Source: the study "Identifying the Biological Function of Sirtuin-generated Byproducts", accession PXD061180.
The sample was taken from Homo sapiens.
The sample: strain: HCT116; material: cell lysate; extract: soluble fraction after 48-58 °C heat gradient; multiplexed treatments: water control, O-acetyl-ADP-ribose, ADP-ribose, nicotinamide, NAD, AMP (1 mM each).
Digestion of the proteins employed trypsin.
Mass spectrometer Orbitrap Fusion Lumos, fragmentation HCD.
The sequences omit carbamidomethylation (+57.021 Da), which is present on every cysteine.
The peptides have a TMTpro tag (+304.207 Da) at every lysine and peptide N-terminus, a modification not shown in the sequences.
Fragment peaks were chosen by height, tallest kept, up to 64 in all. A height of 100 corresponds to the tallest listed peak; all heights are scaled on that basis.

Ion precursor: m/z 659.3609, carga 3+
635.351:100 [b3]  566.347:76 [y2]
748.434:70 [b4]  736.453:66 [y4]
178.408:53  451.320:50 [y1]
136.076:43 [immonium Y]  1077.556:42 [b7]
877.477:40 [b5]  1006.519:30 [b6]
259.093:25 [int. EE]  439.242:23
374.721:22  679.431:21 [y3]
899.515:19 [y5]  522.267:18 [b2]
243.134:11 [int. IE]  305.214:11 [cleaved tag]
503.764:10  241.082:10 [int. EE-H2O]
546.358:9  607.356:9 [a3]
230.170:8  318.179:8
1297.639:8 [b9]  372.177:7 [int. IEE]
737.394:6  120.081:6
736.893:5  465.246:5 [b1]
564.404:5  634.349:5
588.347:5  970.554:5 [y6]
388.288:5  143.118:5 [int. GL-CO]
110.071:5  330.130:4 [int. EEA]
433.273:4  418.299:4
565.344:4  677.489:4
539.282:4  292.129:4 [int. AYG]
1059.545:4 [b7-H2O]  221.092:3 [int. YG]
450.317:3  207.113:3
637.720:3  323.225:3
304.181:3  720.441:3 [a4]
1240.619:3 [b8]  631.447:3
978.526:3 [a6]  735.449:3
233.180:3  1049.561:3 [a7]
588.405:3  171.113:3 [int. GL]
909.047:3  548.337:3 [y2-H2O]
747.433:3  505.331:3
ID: CGLIEEAYGLDK (prob. 0.99)
Modified residues: only the fixed ones; Formula: C75[13C]14H144N16[15N]4O27S; Calculated mass: 1975.0582 Da; Precursor mass error: +1.4 ppm; Intensity explained: 75%; Cleavages seen: 11 of 11; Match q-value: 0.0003; Source protein: Importin subunit alpha-7 (KPNA6, O60684); Position in protein: 467-478; Measured neutral mass: 1975.061 Da; Order taken from the database: none